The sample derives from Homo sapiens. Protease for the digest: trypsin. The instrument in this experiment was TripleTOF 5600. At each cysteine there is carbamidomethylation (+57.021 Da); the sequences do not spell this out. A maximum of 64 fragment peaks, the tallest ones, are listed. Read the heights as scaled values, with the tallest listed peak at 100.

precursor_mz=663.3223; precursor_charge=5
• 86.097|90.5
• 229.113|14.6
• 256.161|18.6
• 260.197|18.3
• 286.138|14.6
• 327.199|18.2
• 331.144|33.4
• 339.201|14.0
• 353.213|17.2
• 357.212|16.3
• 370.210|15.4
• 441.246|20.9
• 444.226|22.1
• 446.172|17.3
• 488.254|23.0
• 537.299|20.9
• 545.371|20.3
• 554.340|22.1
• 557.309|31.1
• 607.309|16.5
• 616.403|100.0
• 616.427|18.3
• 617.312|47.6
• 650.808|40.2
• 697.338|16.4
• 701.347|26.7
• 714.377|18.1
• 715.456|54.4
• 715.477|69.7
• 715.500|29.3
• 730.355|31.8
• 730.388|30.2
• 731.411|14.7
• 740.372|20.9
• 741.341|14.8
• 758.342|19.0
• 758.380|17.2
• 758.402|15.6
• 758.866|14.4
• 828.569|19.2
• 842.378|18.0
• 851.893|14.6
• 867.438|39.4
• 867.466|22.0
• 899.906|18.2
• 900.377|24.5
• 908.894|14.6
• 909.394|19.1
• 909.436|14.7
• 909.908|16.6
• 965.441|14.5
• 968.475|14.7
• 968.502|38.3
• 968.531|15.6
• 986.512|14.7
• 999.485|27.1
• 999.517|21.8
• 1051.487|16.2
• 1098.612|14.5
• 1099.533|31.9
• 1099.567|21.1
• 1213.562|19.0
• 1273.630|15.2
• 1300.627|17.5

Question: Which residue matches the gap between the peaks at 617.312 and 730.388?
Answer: Observed difference: 113.076. Matching residue: leucine or isoleucine (L/I). Residue mass: 113.084.

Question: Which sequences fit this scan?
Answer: AALANLCIGDVITAIDGENTSNMTHLEAQNR
Probability correct: 0.99

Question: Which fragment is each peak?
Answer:
86.097: L/I immonium
256.161: b3
327.199: b4
331.144: internal CIG
370.210: internal ALAN
441.246: b5
444.226: internal LCIG
446.172: internal CIGD
488.254: y4
537.299: b6-NH3
554.340: b6
617.312: y5
650.808: y11++
697.338: b7-NH3
730.388: y6
758.342: y13++
842.378: y15-H2O++
867.438: y7
899.906: y16-H2O++
900.377: y16-NH3++
908.894: y16++
909.394: y16++ M+1
965.441: y17++
968.502: y8
999.485: b10
1051.487: y19++
1099.533: y9
1213.562: y10
1300.627: y11

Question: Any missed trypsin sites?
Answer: Missed sites: 0.

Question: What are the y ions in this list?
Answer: y4, y5, y6, y7, y8, y9, y10, y11, y13, y16, y17 and y19.

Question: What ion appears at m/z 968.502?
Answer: The ion y8 gives the peak at m/z 968.502; it corresponds to the last 8 residues (THLEAQNR), charge 1+.